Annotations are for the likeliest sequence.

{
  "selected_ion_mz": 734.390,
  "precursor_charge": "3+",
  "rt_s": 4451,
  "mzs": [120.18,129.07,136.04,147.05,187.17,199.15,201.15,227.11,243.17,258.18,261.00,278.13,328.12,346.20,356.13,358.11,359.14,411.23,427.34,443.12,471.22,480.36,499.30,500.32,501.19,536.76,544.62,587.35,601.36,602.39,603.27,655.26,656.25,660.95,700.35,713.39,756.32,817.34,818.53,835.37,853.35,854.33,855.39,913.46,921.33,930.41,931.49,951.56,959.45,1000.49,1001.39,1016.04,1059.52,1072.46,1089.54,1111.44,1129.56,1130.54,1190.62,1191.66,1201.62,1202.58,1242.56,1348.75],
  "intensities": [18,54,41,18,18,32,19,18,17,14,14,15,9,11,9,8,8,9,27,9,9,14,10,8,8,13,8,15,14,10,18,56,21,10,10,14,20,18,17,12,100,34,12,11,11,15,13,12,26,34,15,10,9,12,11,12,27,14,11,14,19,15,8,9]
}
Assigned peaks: {"147.05": "y1", "411.23": "y3", "655.26": "y5", "328.12": "y5^2", "756.32": "y6", "853.35": "y7", "427.34": "y7^2", "1000.49": "y8", "1129.56": "y9", "1242.56": "y10", "359.14": "b6^2", "959.45": "b8", "480.36": "b8^2", "1072.46": "b9", "536.76": "b9^2", "1201.62": "b10", "601.36": "b10^2", "1348.75": "b11", "129.07": "y1-H2O", "835.37": "y7-H2O", "1111.44": "y9-H2O", "471.22": "b4-H2O", "700.35": "b6-NH3", "136.04": "imm. Y", "656.25": "y5 13C", "854.33": "y7 13C", "1001.39": "y8 13C", "1130.54": "y9 13C", "1202.58": "b10 13C"}
Candidate peptides:
1. MKTKLN(+0.98)ELLEFPTPFTYK (confidence 95%)
Mods: deamidation on N6; Calculated monoisotopic mass: 2200.1490 Da; Backbone bonds with an ion: 9 of 17; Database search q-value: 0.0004; Neutral mass: 2200.148 Da; Order not fixed by the main ion series: M1-N6, E7-L8, P14-F15, T16-Y17

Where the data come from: Digestion: trypsin. Acquisition details: instrument Orbitrap Fusion, fragmentation HCD. Fragment tolerance: 0.5 m/z.